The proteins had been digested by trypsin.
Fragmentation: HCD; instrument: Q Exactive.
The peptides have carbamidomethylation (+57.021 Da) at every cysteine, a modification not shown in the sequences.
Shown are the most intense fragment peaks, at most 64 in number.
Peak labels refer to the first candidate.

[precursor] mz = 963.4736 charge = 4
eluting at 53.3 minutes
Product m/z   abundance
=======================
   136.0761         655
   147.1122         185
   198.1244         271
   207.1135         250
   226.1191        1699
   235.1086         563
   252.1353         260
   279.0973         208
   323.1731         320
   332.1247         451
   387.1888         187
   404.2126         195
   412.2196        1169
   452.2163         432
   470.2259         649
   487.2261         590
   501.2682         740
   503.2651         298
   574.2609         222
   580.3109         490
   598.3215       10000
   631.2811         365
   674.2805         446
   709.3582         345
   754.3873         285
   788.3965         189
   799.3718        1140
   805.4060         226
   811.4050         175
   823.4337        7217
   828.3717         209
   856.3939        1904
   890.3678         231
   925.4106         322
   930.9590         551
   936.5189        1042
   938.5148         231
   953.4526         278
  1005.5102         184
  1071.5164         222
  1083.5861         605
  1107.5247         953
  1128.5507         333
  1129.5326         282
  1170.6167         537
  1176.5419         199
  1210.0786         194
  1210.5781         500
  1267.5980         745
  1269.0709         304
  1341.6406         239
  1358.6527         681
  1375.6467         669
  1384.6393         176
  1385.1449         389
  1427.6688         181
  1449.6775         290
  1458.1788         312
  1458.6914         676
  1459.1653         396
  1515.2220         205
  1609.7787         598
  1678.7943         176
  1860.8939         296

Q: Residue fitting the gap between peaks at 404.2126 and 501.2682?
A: Gap 97.0556: proline (P), residue mass 97.0528.

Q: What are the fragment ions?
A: {"y1 +K": 147.1122, "y3 +QE": 404.2126, "y4 +P": 501.2682, "y5 +P": 598.3215, "y7 +PQ": 823.4337, "y7++": 412.2196, "y8 +L": 936.5189, "y9 +F": 1083.5861, "y10 +S": 1170.6167, "b5": 487.2261, "b6 +S": 574.2609, "b7 +G": 631.2811, "b9 +PA": 799.3718, "b10 +G": 856.3939, "b11 +P": 953.4526, "b13 +PG": 1107.5247, "b16 +PPG": 1358.6527, "b19 +PPG": 1609.7787, "b22 +PPG": 1860.8939, "b22++": 930.9590, "b25++ +PPS": 1071.5164, "b27++ +GG": 1128.5507, "b28++ +Y": 1210.0786, "b29++ +D": 1267.5980, "b31++ +FS": 1384.6393, "b32++ +F": 1458.1788, "y3-NH3": 387.1888, "y5-H2O": 580.3109, "y6-NH3": 709.3582, "b5-H2O++": 235.1086, "b31-H2O++": 1375.6467, "b32-NH3++": 1449.6775, "int PQ-CO": 198.1244, "int PQ": 226.1191, "int GPP": 252.1353, "int YD": 279.0973, "int PQP": 323.1731, "int PPQE": 452.2163, "int PPGPPG": 503.2651, "imm. Y": 136.0761, "b28++ M+1": 1210.5781, "b31++ M+1": 1385.1449, "b32++ M+1": 1458.6914}

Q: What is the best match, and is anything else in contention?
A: GRTGDSGPAGPPGPPGPPGPPGPPSGGYDFSFLPQPPQEK
Reliability: very high

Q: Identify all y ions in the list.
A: y1, y3, y4, y5, y7, y8, y9 and y10.

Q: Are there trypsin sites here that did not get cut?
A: 1, namely after R2.

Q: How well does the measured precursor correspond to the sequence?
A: m/z calculated: 963.4670. Resulting error: +6.9 ppm.